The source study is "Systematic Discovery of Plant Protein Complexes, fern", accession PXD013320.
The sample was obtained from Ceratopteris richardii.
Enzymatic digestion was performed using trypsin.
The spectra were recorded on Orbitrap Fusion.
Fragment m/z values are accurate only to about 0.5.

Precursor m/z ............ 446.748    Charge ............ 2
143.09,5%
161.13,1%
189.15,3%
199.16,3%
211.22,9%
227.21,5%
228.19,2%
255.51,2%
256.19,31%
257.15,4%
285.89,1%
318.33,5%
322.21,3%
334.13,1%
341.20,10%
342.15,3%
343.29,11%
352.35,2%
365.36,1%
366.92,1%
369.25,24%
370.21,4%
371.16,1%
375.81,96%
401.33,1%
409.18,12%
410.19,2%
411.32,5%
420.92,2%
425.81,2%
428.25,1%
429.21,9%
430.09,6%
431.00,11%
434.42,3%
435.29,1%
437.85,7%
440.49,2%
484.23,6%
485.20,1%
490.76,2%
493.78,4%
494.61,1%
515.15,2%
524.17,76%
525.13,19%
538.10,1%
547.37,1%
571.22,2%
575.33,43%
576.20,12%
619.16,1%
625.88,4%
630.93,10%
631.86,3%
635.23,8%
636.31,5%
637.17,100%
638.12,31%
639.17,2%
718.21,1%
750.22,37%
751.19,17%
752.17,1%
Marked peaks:
mz,ion
143.09,b2
256.19,b3
322.21,y2
341.20,a4
369.25,b4
370.21,b4 13C
375.81,y6^2
409.18,y3
410.19,y3 13C
411.32,y7^2
437.85,p-18^2
484.23,b5
485.20,b5 13C
524.17,y4
525.13,y4 13C
571.22,b6
637.17,y5
638.12,y5 13C
750.22,y6
751.19,y6 13C
Call: AAIIDSFR
Est. probability: 0.99
PTMs: none | Molecular formula: C40H65N11O12 | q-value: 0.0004 | Measured neutral mass: 891.481 Da | Stretches of unproven order: F7-R8